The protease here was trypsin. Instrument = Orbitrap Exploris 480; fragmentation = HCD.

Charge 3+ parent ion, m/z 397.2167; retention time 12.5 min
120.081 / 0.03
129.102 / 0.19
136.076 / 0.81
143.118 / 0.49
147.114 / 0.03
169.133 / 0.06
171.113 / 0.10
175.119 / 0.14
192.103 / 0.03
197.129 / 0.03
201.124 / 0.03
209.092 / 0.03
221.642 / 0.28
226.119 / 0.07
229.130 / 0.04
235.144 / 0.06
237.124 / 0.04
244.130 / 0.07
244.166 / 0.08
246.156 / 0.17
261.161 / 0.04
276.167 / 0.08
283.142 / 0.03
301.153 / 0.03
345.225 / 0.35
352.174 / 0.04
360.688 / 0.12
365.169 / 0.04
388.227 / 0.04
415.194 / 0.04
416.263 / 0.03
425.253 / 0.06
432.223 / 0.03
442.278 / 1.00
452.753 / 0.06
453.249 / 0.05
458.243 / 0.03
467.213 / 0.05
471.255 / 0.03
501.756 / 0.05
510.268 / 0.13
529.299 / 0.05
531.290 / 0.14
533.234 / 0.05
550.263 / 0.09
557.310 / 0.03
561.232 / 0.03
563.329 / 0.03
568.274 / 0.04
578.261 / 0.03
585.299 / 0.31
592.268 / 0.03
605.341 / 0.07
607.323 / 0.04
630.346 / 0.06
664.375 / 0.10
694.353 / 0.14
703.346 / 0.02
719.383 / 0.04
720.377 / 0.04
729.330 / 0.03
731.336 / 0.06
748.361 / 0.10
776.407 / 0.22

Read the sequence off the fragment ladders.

A neutral mass of 1188.628 Da follows from the precursor at m/z 397.2167 with charge 3+.

y ions read from the C-terminal end; the starting point is water plus a proton (19.018):
y1 175.119: +156.101 = R
y2 246.156: +71.037 = A
y3 345.225: +99.069 = V
y4 442.278: +97.053 = P
y5 605.341: +163.063 = Y
y6 719.383: +114.042 = N
y7 776.407: +57.024 = G
From the last y ion to the whole peptide (MH+): 413.23 = a stretch that the mass alone does not identify

b series read N-terminus first; origin at a proton (1.007):
b2 171.113: +170.106 = maybe A + V, or G + L/I; order not shown
b 471.255: +300.142 = maybe H + Y, or N + W; order not shown
b 585.299: +114.044 = N
b 748.361: +163.062 = Y

b 171.113 plus y 776.407 differs from the neutral mass plus two protons by 243.12 = maybe D + K, or R + S; order not shown

Combined: <170.106><243.12>GNYPVAR. These steps give only the mass of each gap.

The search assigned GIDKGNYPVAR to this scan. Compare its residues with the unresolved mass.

170.106: GI, 170.106 by calculation
243.12: DK, 243.122 by calculation
Calculated mass 1188.625 Da; observed 1188.628 Da.

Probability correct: 0.99
Peak annotations: imm. Y 136.08, a2 143.12, internal PV-CO 169.13, b2 171.11, y1 175.12, internal PV 197.13, y4^2+ 221.64, y2-NH3 229.13, internal DK 244.13, y2 246.16, internal DKG 301.15, y3 345.23, internal DKGN 415.19, y4-NH3 425.25, y4 442.28, y8^2+ 452.75, b5-H2O 453.25, b5 471.26, y9-NH3^2+ 501.76, y9^2+ 510.27, b6-NH3 568.27, b6 585.30, y5 605.34, y6 719.38, b7-NH3 731.34, b7 748.36, y7 776.41